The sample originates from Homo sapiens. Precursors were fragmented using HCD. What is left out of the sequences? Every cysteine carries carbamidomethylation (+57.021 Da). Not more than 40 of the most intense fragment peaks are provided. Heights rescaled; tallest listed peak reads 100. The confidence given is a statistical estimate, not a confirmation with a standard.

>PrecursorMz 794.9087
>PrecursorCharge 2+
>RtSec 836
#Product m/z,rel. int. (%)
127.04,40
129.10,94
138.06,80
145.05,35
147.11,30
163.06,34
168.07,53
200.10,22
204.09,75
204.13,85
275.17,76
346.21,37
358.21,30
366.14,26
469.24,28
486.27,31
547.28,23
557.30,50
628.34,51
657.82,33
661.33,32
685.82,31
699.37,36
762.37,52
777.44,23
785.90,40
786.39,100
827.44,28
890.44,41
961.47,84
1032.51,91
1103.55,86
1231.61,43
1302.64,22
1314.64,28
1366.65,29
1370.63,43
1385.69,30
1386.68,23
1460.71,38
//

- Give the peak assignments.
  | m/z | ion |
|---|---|
| 147.11 | y1 |
| 204.13 | y2 |
| 275.17 | y3 |
| 346.21 | y4 |
| 547.28 | y6 |
| 661.33 | y7 |
| 762.37 | y8 |
| 890.44 | y9 |
| 961.47 | y10 |
| 1032.51 | y11 |
| 1103.55 | y12 |
| 1302.64 | y14 |
| 1460.71 | y16 |
| 358.21 | b4 |
| 486.27 | b5 |
| 557.30 | b6 |
| 628.34 | b7 |
| 699.37 | b8 |
| 827.44 | b9 |
| 1314.64 | b14 |
| 657.82 | b14^2 |
| 129.10 | y1-H2O |
| 469.24 | b5-NH3 |
| 785.90 | precursor-H2O^2 |
| 786.39 | precursor-NH3^2 |
| 200.10 | AQ internal |

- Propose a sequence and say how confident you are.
  KSAAQAAAQTNSNAAGK - secure

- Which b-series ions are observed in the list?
  b4, b5, b6, b7, b8, b9 and b14.

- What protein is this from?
  SERPINE1 mRNA-binding protein 1 (SERBP1, Q8NC51), residues 52 to 68.

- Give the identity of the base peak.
  Ion: precursor-NH3^2. m/z: 786.39. Corresponds to the whole peptide after loss of ammonia.

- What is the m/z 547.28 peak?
  That peak, m/z 547.28, is y6: the last 6 residues (SNAAGK), charge 1+.